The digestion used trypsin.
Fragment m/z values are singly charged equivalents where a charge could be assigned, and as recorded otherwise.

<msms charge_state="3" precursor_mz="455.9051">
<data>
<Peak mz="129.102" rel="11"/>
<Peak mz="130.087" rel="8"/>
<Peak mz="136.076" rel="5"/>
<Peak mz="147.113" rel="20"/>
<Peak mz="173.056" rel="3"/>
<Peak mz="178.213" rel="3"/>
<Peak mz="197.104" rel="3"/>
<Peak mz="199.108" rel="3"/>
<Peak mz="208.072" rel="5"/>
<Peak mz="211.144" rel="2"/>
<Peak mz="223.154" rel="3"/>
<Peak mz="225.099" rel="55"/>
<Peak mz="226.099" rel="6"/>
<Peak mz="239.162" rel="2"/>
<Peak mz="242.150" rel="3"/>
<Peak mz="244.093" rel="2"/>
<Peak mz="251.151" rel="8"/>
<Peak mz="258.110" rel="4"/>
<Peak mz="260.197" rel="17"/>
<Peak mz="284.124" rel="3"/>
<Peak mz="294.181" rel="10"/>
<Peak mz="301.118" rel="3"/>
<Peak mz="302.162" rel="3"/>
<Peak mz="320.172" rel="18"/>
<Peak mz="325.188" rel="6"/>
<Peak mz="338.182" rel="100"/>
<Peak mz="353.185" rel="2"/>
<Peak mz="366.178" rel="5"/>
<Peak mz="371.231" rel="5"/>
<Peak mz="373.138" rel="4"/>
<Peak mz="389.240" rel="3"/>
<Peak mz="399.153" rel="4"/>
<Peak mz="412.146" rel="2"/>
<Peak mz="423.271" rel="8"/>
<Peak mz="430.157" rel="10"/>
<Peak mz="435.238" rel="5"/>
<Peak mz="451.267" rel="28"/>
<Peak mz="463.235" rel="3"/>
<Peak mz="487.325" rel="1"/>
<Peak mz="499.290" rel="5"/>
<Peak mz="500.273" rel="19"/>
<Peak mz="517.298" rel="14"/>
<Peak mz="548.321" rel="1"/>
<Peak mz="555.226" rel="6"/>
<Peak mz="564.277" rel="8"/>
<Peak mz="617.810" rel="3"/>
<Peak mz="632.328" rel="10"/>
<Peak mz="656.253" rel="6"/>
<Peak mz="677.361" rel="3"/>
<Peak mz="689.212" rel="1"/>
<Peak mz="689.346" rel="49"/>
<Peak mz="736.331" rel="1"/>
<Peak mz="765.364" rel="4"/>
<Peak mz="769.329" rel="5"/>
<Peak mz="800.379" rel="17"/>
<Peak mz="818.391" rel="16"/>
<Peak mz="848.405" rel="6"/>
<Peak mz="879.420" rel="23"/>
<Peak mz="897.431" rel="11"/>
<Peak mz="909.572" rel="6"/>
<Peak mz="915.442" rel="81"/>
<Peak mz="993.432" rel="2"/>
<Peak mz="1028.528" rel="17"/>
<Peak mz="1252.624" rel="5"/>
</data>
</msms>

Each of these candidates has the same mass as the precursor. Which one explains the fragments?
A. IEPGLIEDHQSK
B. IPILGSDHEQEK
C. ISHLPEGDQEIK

C, ISHLPEGDQEIK. Totals of matched b and y ions: 2 for A, 3 for B and 14 for C.

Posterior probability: 99%
Assignments:
m/z 147.11: y1
m/z 260.20: y2
m/z 389.24: y3
m/z 517.30: y4
m/z 632.33: y5
m/z 689.35: y6
m/z 818.39: y7
m/z 915.44: y8
m/z 1028.53: y9
m/z 1252.62: y11
m/z 338.18: b3
m/z 451.27: b4
m/z 548.32: b5
m/z 677.36: b6
m/z 129.10: y1-H2O
m/z 130.09: y1-NH3
m/z 371.23: y3-H2O
m/z 499.29: y4-H2O
m/z 500.27: y4-NH3
m/z 800.38: y7-H2O
m/z 897.43: y8-H2O
m/z 617.81: y11-H2O²⁺
m/z 320.17: b3-H2O
m/z 423.27: a4
m/z 173.06: internal GD
m/z 197.10: internal SH-CO
m/z 211.14: internal LP
m/z 223.15: internal HL-CO
m/z 225.10: internal SH
m/z 244.09: internal DQ
m/z 251.15: internal HL
m/z 258.11: internal QE
m/z 284.12: internal PEG
m/z 373.14: internal DQE
m/z 399.15: internal PEGD
m/z 430.16: internal EGDQ
m/z 435.24: internal SHLP
m/z 656.25: internal PEGDQE